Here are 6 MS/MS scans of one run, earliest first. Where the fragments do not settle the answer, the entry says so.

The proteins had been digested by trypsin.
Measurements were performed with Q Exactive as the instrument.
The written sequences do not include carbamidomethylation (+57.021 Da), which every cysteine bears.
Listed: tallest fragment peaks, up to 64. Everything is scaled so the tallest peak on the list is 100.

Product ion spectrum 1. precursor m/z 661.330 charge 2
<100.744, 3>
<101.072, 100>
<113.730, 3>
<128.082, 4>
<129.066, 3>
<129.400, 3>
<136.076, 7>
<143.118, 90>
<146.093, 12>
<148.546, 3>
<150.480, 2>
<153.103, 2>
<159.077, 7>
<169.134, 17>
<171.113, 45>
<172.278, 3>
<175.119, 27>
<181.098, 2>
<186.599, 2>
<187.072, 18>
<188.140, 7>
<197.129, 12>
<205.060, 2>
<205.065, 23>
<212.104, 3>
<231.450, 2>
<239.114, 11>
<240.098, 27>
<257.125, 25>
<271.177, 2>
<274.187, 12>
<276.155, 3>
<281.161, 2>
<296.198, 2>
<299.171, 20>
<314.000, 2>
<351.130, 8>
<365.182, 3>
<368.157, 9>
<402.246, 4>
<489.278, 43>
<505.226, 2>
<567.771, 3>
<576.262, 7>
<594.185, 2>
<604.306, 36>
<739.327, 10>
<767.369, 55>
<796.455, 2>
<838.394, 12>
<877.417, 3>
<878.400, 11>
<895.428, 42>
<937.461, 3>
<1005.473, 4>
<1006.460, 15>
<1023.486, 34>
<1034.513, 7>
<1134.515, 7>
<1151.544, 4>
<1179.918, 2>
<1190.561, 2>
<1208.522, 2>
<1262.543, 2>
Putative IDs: {"GLQQQYDSQVR": 0.99}
Chemical formula: C55H88N18O20
Bond coverage: 9 of 10
Stretches of unproven order: G1-L2
Marked peaks:
101.072: imm. Q
143.118: a2
767.369: y6
171.113: b2
489.278: y4
895.428: y7
604.306: y5
1023.486: y8
175.119: y1
257.125: QQ internal
299.171: b3
1006.460: y8-NH3
274.187: y2
878.400: y7-NH3
136.076: imm. Y
1134.515: y9-NH3
402.246: y3
1151.544: y9
1005.473: y8-H2O
877.417: y7-H2O
153.103: b2-H2O
271.177: a3
281.161: b3-H2O

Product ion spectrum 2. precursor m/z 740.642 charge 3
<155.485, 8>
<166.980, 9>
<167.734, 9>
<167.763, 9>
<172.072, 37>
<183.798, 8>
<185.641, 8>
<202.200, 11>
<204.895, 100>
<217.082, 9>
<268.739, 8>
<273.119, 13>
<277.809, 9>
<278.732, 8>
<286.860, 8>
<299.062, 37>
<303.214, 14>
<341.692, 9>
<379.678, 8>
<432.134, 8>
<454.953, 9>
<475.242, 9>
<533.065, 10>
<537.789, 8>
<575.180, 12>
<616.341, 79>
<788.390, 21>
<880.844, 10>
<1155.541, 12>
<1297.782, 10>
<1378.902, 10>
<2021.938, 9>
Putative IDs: {"GNTCTANCGEGFYGDPTDRK": 0.90}
Chemical formula: C89H134N28O35S2
Bond coverage: 6 of 19
Stretches of unproven order: G1-N2, C4-E10, G11-Y13, G14-D15, P16-D18, R19-K20
Marked peaks:
616.341: y5
172.072: b2
788.390: y7
303.214: y2
273.119: b3
1155.541: y10

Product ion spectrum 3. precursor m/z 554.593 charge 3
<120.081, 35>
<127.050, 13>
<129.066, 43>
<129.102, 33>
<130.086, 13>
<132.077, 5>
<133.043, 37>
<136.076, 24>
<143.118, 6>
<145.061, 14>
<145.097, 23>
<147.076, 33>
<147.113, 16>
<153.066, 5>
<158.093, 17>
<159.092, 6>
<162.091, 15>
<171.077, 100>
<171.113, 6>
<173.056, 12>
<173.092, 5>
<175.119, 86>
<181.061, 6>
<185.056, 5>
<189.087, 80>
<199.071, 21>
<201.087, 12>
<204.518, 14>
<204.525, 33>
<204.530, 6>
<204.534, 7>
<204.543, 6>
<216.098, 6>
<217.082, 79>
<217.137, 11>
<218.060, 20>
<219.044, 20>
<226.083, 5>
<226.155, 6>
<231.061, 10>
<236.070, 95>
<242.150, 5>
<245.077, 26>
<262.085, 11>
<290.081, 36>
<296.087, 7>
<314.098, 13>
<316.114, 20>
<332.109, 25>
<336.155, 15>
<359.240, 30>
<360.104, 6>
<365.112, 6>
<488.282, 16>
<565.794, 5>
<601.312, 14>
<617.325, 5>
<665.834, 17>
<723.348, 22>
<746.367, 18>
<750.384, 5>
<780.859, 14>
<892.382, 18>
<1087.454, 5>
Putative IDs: {"TDDEAVEREEEAIR": 0.99}
Chemical formula: C66H108N20O30
Bond coverage: 10 of 13
Stretches of unproven order: V6-R8, A12-I13
Marked peaks:
175.119: y1
189.087: a2
217.082: b2
359.240: y3
332.109: b3
723.348: y12^2
199.071: b2-H2O
316.114: DEA internal
746.367: y6
158.093: y1-NH3
665.834: y11^2
488.282: y4
780.859: y13^2
601.312: y10^2
314.098: b3-H2O
360.104: DDE internal
617.325: y5
565.794: y9^2

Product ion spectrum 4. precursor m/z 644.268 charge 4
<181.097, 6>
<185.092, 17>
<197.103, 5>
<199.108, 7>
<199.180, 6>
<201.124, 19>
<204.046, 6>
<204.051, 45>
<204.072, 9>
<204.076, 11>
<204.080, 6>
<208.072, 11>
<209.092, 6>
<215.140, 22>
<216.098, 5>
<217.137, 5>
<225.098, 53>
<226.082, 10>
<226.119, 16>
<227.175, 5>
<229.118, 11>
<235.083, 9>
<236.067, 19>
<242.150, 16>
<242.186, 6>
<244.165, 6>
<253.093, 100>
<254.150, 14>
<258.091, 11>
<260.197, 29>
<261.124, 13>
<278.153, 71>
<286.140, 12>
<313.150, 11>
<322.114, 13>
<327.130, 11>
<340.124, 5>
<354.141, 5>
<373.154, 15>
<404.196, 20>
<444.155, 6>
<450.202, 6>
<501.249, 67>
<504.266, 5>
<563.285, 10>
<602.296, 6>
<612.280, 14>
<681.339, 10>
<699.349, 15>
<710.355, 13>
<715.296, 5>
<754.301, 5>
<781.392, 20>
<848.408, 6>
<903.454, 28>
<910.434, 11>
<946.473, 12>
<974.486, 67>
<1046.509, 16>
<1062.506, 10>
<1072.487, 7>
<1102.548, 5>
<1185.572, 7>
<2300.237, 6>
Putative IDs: {"DHSIDGEHNDEYDHEAFLGDMK": 0.90}
Chemical formula: C108H152N30O42S
Bond coverage: 9 of 21
Stretches of unproven order: D1-H2, I4-E7, H8-H14, G19-D20, M21-K22
Marked peaks:
253.093: b2
278.153: y2
225.098: a2
781.392: y7
710.355: y6
261.124: y2-NH3
322.114: b3-H2O
286.140: IDG internal
910.434: y8
563.285: y5
235.083: b2-H2O
450.202: y4
754.301: b7
340.124: b3

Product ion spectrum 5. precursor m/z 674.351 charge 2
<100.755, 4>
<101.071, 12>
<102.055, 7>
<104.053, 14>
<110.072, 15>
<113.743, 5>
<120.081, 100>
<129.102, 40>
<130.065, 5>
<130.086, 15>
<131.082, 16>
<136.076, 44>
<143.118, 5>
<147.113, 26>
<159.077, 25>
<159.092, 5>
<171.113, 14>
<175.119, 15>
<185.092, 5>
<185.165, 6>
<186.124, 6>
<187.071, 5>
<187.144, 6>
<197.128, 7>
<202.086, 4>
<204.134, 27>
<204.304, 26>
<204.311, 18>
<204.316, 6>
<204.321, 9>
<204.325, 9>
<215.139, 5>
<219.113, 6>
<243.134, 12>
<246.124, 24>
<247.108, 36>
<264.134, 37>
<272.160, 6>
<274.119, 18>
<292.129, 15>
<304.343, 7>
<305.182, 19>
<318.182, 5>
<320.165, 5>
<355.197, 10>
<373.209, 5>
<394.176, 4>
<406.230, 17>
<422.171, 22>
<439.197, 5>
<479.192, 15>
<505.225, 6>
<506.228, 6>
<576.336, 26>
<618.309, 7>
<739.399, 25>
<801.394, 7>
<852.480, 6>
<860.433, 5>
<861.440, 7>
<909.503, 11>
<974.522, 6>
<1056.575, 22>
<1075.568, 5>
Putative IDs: {"QYFGLYGLTTGK": 0.99}
Chemical formula: C64H94N14O18
Bond coverage: 9 of 11
Stretches of unproven order: Q1-Y2, G7-L8
Marked peaks:
120.081: imm. F
136.076: imm. Y
129.102: y1-H2O
264.134: a2
204.134: y2
147.113: y1
576.336: y6
159.077: TG internal
739.399: y7
1056.575: y10
422.171: b3-NH3
305.182: y3
274.119: b2-H2O
406.230: y4
131.082: TG-CO internal
479.192: b4-NH3
130.086: y1-NH3
292.129: b2
171.113: GL internal
101.071: a1
909.503: y9
197.128: LT-H2O internal
852.480: y8
272.160: GLT internal
186.124: y2-H2O
187.144: LT-CO internal
143.118: GL-CO internal
439.197: b3
318.182: FGL internal
215.139: LT internal
373.209: GLTT internal

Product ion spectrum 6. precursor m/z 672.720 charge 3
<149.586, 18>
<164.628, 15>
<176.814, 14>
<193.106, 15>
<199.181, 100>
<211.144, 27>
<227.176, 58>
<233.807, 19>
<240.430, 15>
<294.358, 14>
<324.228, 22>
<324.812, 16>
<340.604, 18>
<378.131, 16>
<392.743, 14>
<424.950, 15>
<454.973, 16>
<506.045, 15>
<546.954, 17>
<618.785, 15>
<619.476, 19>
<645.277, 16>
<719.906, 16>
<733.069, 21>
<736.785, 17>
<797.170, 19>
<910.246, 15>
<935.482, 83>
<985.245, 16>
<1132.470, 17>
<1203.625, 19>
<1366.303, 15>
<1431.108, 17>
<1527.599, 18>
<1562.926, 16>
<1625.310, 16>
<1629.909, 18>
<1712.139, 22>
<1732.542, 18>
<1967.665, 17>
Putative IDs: {"LLLEPLLAFAPNSLTFEK": 0.60}
Marked peaks:
199.181: a2
935.482: y8
227.176: b2
324.228: PLL internal